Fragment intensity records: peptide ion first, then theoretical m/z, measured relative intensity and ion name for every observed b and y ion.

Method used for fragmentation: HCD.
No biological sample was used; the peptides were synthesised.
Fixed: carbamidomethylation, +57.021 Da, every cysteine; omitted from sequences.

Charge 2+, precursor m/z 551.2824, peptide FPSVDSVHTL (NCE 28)
132.102[4] y(1)
233.150[15] y(2)
245.128[22] b(2)
332.160[6] b(3)
370.208[16] y(3)
431.229[2] b(4)
435.211[15] b(8)^2+
477.748[100] y(9)^2+
485.735[14] b(9)^2+
546.256[3] b(5)
556.309[6] y(5)
671.336[16] y(6)
732.356[3] b(7)
770.404[9] y(7)
857.436[31] y(8)
869.415[4] b(8)
954.489[8] y(9)
970.463[1] b(9)

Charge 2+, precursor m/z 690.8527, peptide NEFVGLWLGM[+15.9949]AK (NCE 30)
147.113[2] y(1)
218.150[4] y(2)
244.093[74] b(2)
361.189[2] y(6)^2+
365.185[6] y(3)
391.161[94] b(3)
422.207[28] y(4)
490.230[6] b(4)
535.291[21] y(5)
547.251[3] b(5)
660.335[3] b(6)
721.370[40] y(6)
834.454[12] y(7)
846.414[2] b(7)
891.476[100] y(8)
959.499[1] b(8)
990.544[45] y(9)
1137.613[31] y(10)

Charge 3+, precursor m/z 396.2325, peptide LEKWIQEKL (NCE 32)
132.102[47] y(1)
243.134[25] b(2)
259.153[6] y(4)^2+
260.197[100] y(2)
371.229[47] b(3)
389.239[44] y(3)
472.782[33] y(7)^2+
517.298[69] y(4)
528.298[19] b(8)^2+
537.303[8] y(8)^2+
557.308[58] b(4)
630.382[64] y(5)
798.451[8] b(6)
816.461[78] y(6)

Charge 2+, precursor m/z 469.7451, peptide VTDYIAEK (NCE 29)
147.113[15] y(1)
201.123[32] b(2)
276.155[12] y(2)
316.150[9] b(3)
347.193[31] y(3)
420.211[2] y(7)^2+
460.277[22] y(4)
479.214[2] b(4)
623.340[31] y(5)
738.367[99] y(6)
839.415[100] y(7)

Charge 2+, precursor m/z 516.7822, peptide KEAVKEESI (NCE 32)
132.102[35] y(1)
219.134[65] y(2)
258.145[30] b(2)
329.182[13] b(3)
343.198[4] b(6)^2+
348.177[4] y(3)
407.719[11] b(7)^2+
428.250[63] b(4)
451.235[30] b(8)^2+
477.219[7] y(4)
556.345[15] b(5)
605.314[72] y(5)
685.388[9] b(6)
704.383[33] y(6)
775.420[100] y(7)
814.430[26] b(7)
901.463[22] b(8)
904.462[85] y(8)

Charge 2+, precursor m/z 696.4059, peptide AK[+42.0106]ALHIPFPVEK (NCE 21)
147.113[30] y(1)
242.150[54] b(2)
276.155[20] y(2)
313.187[27] b(3)
426.271[19] b(4)
472.277[38] y(4)
509.298[21] b(9)^2+
558.832[5] b(10)^2+
563.330[32] b(5)
575.835[34] y(10)^2+
623.353[18] b(11)^2+
660.887[15] y(11)^2+
676.414[87] b(6)
716.398[100] y(6)
829.482[28] y(7)
920.535[34] b(8)
966.541[40] y(8)
1079.625[13] y(9)
1116.656[32] b(10)
1150.662[40] y(10)
1245.699[29] b(11)

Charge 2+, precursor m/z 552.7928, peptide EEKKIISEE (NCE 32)
148.060[98] y(1)
259.092[100] b(2)
277.103[21] y(2)
364.135[36] y(3)
423.750[15] y(7)^2+
477.219[8] y(4)
479.266[37] b(8)^2+
488.271[12] y(8)^2+
515.282[8] b(4)
628.366[23] b(5)
718.398[17] y(6)
741.451[22] b(6)
828.483[14] b(7)
846.493[26] y(7)
957.525[10] b(8)

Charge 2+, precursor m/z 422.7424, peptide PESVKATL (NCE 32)
132.102[61] y(1)
227.103[100] b(2)
233.150[57] y(2)
306.671[13] b(6)^2+
314.135[48] b(3)
357.195[32] b(7)^2+
413.203[28] b(4)
432.282[74] y(4)
531.350[15] y(5)
541.298[13] b(5)
612.335[13] b(6)
618.382[54] y(6)
713.383[7] b(7)
747.425[46] y(7)